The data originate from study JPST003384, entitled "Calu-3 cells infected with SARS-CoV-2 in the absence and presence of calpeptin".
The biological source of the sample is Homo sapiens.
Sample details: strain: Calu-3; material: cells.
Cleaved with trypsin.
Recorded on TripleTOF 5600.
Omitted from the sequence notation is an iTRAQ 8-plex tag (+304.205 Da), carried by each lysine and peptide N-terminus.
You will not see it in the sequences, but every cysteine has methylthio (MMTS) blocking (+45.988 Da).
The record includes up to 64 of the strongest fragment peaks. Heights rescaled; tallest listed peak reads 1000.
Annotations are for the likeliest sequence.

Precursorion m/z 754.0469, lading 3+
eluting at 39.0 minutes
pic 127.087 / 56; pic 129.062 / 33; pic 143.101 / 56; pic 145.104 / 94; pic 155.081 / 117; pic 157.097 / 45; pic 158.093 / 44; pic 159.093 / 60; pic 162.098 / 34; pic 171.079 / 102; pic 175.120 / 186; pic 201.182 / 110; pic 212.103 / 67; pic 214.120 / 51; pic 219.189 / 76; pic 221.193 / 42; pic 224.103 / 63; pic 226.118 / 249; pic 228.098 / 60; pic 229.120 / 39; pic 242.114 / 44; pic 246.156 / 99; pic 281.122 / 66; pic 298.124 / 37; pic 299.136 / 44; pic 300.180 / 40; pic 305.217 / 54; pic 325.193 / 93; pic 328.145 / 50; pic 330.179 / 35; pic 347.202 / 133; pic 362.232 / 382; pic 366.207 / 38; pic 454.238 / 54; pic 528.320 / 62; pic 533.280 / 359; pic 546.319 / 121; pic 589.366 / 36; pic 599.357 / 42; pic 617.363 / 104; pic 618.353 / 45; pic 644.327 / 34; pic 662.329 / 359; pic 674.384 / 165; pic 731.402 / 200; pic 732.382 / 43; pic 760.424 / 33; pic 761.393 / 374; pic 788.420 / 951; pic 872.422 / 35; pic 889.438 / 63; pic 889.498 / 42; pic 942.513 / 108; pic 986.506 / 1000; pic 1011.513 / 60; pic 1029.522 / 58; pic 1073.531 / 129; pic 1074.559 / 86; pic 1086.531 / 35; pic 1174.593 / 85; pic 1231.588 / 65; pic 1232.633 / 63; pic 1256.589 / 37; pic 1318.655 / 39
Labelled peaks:
986.506	y8
788.420	b7
362.232	b1
761.393	y6
533.280	y4
662.329	y5
226.118	int PQ
731.402	b6
175.120	y1
674.384	b5
347.202	y3
1073.531	y9
546.319	b3
155.081	int GP
942.513	b9
617.363	b4
246.156	y2
1174.593	y10
212.103	int GGP
1231.588	y11
224.103	int PGS-H2O
889.438	y7
1011.513	b10-H2O
159.093	imm(W)
1029.522	b10
127.087	int GP-CO
158.093	y1-NH3
242.114	int PGS
299.136	int GPGS
599.357	b4-H2O
229.120	int VE
1318.655	y12
872.422	y7-NH3
330.179	y3-NH3
1086.531	b11
644.327	y5-H2O
760.424	a7
Top candidate: GPSAGGGPGSGTSPQVEWTAR
Confidence: 0.99
Other possibilities: none in contention
Molecular formula: C89[13C]7H150N29[15N]O33
Mass error: +0.1 ppm
Explained intensity: 80%
Bond coverage: 18 of 20
Species: Homo sapiens
Neutral mass: 2259.119 Da
Order not fixed by the main ion series: P2-S3, P8-G9